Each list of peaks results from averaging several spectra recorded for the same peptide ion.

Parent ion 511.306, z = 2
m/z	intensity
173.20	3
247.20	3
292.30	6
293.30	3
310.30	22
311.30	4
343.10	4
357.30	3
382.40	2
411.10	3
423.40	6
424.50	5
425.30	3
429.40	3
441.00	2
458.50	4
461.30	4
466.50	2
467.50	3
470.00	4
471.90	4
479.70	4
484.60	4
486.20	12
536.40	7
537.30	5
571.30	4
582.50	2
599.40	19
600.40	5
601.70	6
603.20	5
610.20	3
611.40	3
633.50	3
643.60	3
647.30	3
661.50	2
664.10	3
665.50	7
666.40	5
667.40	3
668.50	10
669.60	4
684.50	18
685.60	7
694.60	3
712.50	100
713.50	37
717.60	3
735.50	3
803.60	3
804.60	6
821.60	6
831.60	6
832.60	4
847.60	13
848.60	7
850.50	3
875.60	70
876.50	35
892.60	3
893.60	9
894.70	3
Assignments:
310.30,y2
423.40,y3
536.40,y4
665.50,y5
821.60,y6
357.30,b3
486.20,b4
599.40,b5
712.50,b6
875.60,b7
292.30,y2-H2O
803.60,y6-H2O
804.60,y6-NH3
582.50,b5-NH3
694.60,b6-H2O
173.20,a2
684.50,a6
847.60,a7
600.40,b5 13C
713.50,b6 13C
876.50,b7 13C
Top candidate: TVRELLYK - uncertain; TVRELIYK - uncertain
I/L variants: identical fragment masses.

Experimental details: Sample: Schizosaccharomyces pombe. The method of fragmentation was CID. Fragment m/z values are accurate only to about 0.5.